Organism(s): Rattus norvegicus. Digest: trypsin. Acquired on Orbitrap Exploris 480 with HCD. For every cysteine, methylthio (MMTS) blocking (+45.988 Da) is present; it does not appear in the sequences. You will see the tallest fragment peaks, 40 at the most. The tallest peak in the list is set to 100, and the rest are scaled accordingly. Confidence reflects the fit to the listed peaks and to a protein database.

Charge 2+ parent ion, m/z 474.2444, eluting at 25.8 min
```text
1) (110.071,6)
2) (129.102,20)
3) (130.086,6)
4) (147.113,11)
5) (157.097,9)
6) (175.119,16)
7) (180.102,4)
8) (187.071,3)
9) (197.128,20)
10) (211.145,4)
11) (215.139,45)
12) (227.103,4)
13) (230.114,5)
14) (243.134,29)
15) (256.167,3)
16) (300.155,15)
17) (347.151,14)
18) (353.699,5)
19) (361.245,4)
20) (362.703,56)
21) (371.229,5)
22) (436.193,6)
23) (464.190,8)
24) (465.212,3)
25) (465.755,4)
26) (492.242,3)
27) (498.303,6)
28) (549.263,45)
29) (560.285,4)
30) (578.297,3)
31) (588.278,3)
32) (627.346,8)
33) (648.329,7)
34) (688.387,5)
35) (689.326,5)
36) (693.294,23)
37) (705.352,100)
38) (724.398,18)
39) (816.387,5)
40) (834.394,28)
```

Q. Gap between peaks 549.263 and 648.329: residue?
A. A difference of 99.066 is observed; it matches valine (V), residue mass 99.068.

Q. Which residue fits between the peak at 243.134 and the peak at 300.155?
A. The residue matching the gap of 57.021 is glycine (G), residue mass 57.021.

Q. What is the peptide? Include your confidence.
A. LEGVGESTR
Probability correct: 0.99

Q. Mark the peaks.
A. internal GV-CO = 129.102 | internal GV = 157.097 | y1 = 175.119 | internal EG = 187.071 | a2 = 215.139 | b2 = 243.134 | b3 = 300.155 | y4 = 492.242 | y5 = 549.263 | y6 = 648.329 | y7 = 705.352 | y8-H2O = 816.387 | y8 = 834.394

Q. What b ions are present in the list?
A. b2 and b3.

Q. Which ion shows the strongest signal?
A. Peak at m/z 705.352, assigned y7: the last 7 residues (GVGESTR), charge 1+.